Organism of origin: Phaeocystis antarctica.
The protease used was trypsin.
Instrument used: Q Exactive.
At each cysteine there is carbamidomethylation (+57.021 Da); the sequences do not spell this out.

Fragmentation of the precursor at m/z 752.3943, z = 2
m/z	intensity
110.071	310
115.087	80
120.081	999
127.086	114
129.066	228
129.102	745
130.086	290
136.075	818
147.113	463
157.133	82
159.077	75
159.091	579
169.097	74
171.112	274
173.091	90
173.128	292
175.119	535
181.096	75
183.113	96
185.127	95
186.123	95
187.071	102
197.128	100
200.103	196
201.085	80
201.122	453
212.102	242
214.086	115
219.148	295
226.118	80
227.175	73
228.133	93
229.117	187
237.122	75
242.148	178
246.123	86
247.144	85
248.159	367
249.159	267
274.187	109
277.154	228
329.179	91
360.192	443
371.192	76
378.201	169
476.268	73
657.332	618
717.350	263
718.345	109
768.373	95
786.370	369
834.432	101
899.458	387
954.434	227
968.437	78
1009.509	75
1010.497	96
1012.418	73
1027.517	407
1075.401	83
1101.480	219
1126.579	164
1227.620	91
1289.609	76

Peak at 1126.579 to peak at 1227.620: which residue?
The match is threonine (T): gap 101.041, residue mass 101.048.

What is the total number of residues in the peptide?
Residues: 13.

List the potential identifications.
LYTVQLEPAEANR
Est. probability: 0.99
Could also be: none close

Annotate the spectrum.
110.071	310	none
115.087	80	none
120.081	999	none
127.086	114	none
129.066	228	none
129.102	745	none
130.086	290	none
136.075	818	Imm-Y
147.113	463	none
157.133	82	none
159.077	75	none
159.091	579	none
169.097	74	none
171.112	274	none
173.091	90	none
173.128	292	none
175.119	535	y1
181.096	75	none
183.113	96	none
185.127	95	none
186.123	95	none
187.071	102	none
197.128	100	none
200.103	196	none
201.085	80	none
201.122	453	none
212.102	242	none
214.086	115	none
219.148	295	none
226.118	80	none
227.175	73	none
228.133	93	none
229.117	187	none
237.122	75	none
242.148	178	none
246.123	86	none
247.144	85	none
248.159	367	none
249.159	267	a2
274.187	109	none
277.154	228	b2
329.179	91	internal TVQ
360.192	443	y3
371.192	76	internal QLE
378.201	169	b3
476.268	73	none
657.332	618	y6
717.350	263	none
718.345	109	none
768.373	95	y7-H2O
786.370	369	y7
834.432	101	none
899.458	387	y8
954.434	227	none
968.437	78	none
1009.509	75	y9-H2O
1010.497	96	y9-NH3
1012.418	73	none
1027.517	407	y9
1075.401	83	none
1101.480	219	none
1126.579	164	y10
1227.620	91	y11
1289.609	76	none

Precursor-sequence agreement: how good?
m/z (calc) = 752.3937; error = +0.8 ppm.

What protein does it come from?
histone acetyltransferase (PANT1444_LOCUS5006, A0A7S0E7U9), residues 205 to 217.

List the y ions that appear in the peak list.
y1, y3, y6, y7, y8, y9, y10 and y11.

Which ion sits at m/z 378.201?
m/z 378.201 represents b3, namely the first 3 residues (LYT), charge 1+.